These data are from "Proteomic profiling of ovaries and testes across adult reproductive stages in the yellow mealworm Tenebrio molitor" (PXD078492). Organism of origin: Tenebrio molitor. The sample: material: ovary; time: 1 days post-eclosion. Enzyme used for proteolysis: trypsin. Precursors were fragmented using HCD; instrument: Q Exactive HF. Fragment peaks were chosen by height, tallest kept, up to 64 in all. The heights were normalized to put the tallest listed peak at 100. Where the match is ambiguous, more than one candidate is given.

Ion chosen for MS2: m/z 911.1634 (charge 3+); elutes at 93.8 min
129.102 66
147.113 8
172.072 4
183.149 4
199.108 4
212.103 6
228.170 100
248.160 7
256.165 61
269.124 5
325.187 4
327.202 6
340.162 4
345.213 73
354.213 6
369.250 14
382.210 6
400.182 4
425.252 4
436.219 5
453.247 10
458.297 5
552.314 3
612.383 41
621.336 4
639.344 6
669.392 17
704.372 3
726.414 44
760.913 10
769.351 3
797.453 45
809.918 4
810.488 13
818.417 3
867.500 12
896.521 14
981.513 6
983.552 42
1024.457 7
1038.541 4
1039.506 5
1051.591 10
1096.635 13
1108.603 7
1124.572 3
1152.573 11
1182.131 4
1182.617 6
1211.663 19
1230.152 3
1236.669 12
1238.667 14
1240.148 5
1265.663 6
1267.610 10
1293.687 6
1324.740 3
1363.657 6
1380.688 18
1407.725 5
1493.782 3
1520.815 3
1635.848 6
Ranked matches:
  (+57.02)-VVISRPTGPSGQGNLDISVAGPNIPTK (0.65)
Peak labels: [(129.102, "a1"), (147.113, "y1"), (172.072, "int GN"), (199.108, "int PT"), (212.103, "int PN"), (228.170, "a2"), (248.160, "y2"), (256.165, "b2"), (269.124, "int GPN"), (325.187, "int PNI"), (327.202, "y3-H2O"), (340.162, "int AGPN"), (345.213, "y3"), (369.250, "b3"), (382.210, "int GPNI"), (400.182, "int GNLD"), (425.252, "b8-H2O++"), (458.297, "y4"), (612.383, "b5"), (669.392, "y6"), (704.372, "b14++"), (726.414, "y7"), (760.913, "b15++"), (797.453, "y8"), (809.918, "b16-NH3++"), (810.488, "b7"), (818.417, "b16++"), (867.500, "b8"), (896.521, "y9"), (983.552, "y10"), (1051.591, "b10"), (1096.635, "y11"), (1108.603, "b11"), (1211.663, "y12"), (1230.152, "y25-NH3++"), (1236.669, "b12"), (1238.667, "y25++"), (1293.687, "b13"), (1324.740, "y13"), (1407.725, "b14"), (1520.815, "b15"), (1635.848, "b16")]